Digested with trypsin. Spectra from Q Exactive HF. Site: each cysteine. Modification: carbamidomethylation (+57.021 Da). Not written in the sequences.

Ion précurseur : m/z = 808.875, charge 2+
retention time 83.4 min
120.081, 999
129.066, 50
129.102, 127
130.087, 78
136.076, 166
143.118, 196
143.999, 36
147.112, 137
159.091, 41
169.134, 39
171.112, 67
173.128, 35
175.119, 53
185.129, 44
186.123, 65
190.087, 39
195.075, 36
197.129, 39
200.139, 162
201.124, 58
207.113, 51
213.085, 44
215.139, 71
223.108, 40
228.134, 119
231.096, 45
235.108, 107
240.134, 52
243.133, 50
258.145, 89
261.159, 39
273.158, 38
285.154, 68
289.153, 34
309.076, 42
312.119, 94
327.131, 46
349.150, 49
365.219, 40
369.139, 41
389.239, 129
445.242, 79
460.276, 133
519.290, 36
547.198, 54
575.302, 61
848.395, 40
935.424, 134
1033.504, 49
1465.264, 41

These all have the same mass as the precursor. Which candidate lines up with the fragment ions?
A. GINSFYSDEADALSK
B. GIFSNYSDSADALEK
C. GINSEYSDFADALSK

B, sequence GIFSNYSDSADALEK.

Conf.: 99%
Peak annotations:
ion	m/z
immonium F	120.081
y1-18	129.102
y1-17	130.087
immonium Y	136.076
a2	143.118
y1	147.112
b2	171.112
AL internal	185.129
FS-28 internal	207.113
LE-28 internal	215.139
FS internal	235.108
LE internal	243.133
y2-18	258.145
IF internal	261.159
FSN internal	349.150
y3	389.239
y4	460.276
y5	575.302
y8	848.395
y9	935.424